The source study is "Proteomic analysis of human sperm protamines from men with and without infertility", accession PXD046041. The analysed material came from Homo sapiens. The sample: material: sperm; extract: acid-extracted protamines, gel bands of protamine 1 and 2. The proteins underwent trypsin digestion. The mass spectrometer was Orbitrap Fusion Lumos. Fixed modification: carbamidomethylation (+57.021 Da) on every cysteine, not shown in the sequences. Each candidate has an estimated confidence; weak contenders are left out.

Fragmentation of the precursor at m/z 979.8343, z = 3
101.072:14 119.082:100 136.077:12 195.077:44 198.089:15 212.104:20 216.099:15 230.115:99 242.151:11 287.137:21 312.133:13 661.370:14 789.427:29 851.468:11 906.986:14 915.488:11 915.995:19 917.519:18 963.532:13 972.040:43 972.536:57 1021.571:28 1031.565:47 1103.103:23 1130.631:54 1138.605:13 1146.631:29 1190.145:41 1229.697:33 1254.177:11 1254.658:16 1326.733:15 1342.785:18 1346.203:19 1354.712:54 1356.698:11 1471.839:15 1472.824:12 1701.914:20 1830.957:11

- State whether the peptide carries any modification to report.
  No, none.

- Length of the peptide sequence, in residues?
  Its length is 26 residues.

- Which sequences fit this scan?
  1) TQGGSQSSYVLQTEELVVNKQQRETK - 99%

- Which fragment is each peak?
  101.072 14 Q immonium
119.082 100 ?
136.077 12 Y immonium
195.077 44 ?
198.089 15 internal SQ-H2O
212.104 20 b2-H2O
216.099 15 internal SQ
230.115 99 b2
242.151 11 internal LQ
287.137 21 b3
312.133 13 ?
661.370 14 y5
789.427 29 y6
851.468 11 y14++
906.986 14 y15-NH3++
915.488 11 y15++
915.995 19 y15++ isotope
917.519 18 y7
963.532 13 y16-NH3++
972.040 43 y16++
972.536 57 y16++ isotope
1021.571 28 y17++
1031.565 47 y8
1103.103 23 y18++
1130.631 54 y9
1138.605 13 ?
1146.631 29 y19++
1190.145 41 y20++
1229.697 33 y10
1254.177 11 y21++
1254.658 16 ?
1326.733 15 ?
1342.785 18 y11
1346.203 19 y24-NH3++
1354.712 54 y24++
1356.698 11 ?
1471.839 15 y12
1472.824 12 ?
1701.914 20 y14
1830.957 11 ?

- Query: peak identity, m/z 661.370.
  The annotation at m/z 661.370 is y5, which stands for the last 5 residues (QRETK), charge 1+.

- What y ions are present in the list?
  y5, y6, y7, y8, y9, y10, y11, y12, y14, y15, y16, y17, y18, y19, y20, y21 and y24.

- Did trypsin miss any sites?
  2 altogether: after K20 and R23.